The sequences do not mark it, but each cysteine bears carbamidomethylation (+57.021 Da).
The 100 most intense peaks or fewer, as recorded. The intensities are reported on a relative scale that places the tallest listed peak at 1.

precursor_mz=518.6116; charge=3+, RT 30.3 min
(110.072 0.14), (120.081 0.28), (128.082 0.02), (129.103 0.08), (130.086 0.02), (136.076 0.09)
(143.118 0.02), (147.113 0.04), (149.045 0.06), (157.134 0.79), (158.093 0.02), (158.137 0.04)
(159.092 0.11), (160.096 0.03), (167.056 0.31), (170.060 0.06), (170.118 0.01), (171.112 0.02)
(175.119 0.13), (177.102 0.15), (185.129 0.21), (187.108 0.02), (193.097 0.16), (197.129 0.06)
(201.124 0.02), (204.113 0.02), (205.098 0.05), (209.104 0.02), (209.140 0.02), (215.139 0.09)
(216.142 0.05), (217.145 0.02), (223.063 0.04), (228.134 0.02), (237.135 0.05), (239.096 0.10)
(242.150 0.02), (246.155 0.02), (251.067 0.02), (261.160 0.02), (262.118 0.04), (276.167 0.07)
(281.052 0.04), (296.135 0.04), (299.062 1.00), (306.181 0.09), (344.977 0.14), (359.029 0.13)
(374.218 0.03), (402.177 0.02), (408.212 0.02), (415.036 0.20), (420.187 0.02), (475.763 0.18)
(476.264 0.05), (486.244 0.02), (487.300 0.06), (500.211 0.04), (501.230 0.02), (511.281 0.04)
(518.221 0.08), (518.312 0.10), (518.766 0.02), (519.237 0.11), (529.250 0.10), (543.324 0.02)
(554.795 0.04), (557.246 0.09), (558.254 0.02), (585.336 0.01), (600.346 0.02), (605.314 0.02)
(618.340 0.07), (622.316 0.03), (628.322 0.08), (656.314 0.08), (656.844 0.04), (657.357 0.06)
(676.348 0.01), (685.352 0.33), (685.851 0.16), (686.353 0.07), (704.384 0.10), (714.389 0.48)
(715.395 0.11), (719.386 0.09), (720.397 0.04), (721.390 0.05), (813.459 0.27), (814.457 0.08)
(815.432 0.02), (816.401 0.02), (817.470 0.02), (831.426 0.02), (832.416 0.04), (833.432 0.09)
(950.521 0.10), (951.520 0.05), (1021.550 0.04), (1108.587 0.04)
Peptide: ALGGFSAHVGGGPGLTR - 0.99
Modified residues: none; Elemental formula: C68H108N22O20; Theoretical neutral mass: 1552.8110 Da; From protein: OmpA domain protein (MXAN_5598, Q1D0T6); Location: 2381-2397; Protein's organism: Myxococcus xanthus; Measured neutral mass: 1552.813 Da
Annotation:
  110.072 immonium H
  120.081 immonium F
  143.118 internal LG-CO
  157.134 a2
  158.093 y1-NH3
  158.137 a2 isotope
  171.112 internal LG
  175.119 y1
  177.102 internal GF-CO
  185.129 b2
  197.129 internal LT-H2O
  205.098 internal GF
  209.104 internal AH
  209.140 internal HV-CO
  215.139 internal LT
  228.134 internal LGG
  237.135 internal HV
  242.150 b3
  262.118 internal GGF
  276.167 y2
  296.135 internal SAH
  475.763 y10++
  476.264 y10++ isotope
  511.281 y11++
  543.324 y5
  554.795 y12++
  600.346 y6
  656.844 y14++
  676.348 y15-H2O++
  685.352 y15++
  685.851 y15++ isotope
  686.353 y15++ 2nd isotope
  714.389 y8
  715.395 y8 isotope
  813.459 y9
  814.457 y9 isotope
  950.521 y10
  951.520 y10 isotope
  1021.550 y11
  1108.587 y12

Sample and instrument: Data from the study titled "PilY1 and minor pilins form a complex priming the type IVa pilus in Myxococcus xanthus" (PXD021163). The origin of the sample is Myxococcus xanthus DK 1622. Proteolysis was carried out with trypsin. The mass spectrometer was Q Exactive.